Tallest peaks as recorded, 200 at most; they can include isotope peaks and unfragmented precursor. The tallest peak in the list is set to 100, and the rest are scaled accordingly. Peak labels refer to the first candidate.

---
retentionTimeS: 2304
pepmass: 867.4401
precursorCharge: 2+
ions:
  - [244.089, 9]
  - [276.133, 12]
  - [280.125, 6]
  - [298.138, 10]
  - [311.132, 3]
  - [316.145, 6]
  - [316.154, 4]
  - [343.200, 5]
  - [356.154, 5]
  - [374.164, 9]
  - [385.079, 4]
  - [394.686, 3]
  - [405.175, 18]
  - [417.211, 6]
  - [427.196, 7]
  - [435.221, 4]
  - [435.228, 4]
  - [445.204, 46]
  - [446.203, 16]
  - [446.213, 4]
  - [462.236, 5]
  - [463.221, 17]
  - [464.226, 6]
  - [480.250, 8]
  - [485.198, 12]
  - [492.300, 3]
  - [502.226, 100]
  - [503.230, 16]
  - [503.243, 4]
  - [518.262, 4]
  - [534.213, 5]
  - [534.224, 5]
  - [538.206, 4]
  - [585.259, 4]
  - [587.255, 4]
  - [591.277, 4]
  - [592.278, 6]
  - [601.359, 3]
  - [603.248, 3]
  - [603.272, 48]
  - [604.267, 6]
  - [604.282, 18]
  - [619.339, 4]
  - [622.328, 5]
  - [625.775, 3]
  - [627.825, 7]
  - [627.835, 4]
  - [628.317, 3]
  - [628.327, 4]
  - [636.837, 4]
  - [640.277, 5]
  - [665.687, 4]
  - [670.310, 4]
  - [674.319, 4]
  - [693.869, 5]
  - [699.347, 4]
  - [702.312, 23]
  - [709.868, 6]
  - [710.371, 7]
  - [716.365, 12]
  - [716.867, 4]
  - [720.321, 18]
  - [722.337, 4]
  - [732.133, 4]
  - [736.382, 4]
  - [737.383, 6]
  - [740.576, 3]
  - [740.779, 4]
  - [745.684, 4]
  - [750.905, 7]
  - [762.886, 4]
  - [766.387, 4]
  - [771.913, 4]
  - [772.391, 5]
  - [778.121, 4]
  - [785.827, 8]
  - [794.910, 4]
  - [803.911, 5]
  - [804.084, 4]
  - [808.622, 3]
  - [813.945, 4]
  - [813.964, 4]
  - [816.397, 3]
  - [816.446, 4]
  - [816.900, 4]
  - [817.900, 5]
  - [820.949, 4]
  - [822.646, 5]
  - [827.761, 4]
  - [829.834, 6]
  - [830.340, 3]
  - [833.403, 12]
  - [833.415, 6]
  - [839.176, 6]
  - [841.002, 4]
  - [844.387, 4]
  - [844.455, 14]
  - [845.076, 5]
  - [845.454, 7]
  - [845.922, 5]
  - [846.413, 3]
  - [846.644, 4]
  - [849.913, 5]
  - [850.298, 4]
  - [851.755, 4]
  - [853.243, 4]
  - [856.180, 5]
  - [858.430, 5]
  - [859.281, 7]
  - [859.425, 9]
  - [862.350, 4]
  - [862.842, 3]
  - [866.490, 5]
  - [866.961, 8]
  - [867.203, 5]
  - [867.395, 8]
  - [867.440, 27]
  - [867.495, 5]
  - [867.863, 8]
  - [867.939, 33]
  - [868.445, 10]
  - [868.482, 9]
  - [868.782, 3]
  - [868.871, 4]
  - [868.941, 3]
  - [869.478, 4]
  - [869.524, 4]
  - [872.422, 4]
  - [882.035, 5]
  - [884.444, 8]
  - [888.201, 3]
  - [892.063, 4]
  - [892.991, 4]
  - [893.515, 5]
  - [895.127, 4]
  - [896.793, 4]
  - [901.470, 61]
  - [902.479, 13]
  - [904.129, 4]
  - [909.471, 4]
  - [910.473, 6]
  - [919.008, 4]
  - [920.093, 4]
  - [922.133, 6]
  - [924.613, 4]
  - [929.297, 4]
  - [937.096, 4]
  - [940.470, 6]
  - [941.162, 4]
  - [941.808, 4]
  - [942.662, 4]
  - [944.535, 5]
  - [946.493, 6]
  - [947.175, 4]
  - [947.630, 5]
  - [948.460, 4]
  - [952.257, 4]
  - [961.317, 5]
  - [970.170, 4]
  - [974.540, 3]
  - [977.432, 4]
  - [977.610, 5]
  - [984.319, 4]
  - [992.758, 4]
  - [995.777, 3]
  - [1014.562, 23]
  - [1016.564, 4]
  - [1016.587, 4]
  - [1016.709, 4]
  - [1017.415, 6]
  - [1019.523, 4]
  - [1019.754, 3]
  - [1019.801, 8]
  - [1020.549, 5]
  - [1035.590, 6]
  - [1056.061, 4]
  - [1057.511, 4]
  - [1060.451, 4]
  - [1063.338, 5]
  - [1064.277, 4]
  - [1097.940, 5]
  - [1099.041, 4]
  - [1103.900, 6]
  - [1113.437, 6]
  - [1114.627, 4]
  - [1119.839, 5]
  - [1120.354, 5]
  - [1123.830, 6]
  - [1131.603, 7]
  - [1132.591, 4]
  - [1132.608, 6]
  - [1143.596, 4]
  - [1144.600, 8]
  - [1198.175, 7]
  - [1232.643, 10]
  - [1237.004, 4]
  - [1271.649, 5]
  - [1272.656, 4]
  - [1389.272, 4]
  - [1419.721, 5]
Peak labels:
ion	m/z
y4	445.204
y5	502.226
y6	603.272
y7	716.365
y8	844.455
y9	901.470
y10	1014.562
y11	1143.596
y12	1271.649
y13++	709.868
b3	316.154
b4	463.221
b5	591.277
b6	720.321
b7	833.403
b10	1131.603
b11	1232.643
b13++	693.869
b14++	737.383
y2-NH3	244.089
y4-H2O	427.196
y5-NH3	485.198
y6-H2O	585.259
y9-NH3	884.444
y12-NH3++	627.825
b3-H2O	298.138
b6-H2O	702.312
b8-H2O	872.422
b12-NH3++	636.837
a4	435.221
prec-H2O++	858.430
prec++	867.440
FQ internal	276.133
GPSN internal	356.154
FQE internal	405.175
SVFQ internal	462.236
FQEL internal	518.262
b4 isotope	464.226
y5 isotope	503.230
y12-NH3++ isotope	628.327
y13++ isotope	710.371
y8 isotope	845.454
prec++ isotope	867.939
prec++ 2nd isotope	868.445
y9 isotope	902.479
b10 isotope	1132.608
y12 isotope	1272.656
Ranking:
  ESVFQELGKLTGPSNQ (confidence 0.99)
PTMs: none | Monoisotopic mass: 1732.8632 Da | Precursor error: +1.4 ppm | Explained intensity: 48% | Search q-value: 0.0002 | Protein's organism: Mus musculus | Precursor neutral mass: 1732.866 Da | Stretches of unproven order: E1-V3, N15-Q16

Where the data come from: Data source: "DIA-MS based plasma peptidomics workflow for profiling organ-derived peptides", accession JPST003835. organism=Mus musculus. Sample conditions: material: pancreas; extract: endogenous peptide extract. Protease digestion: not performed. Analysis was carried out on timsTOF HT.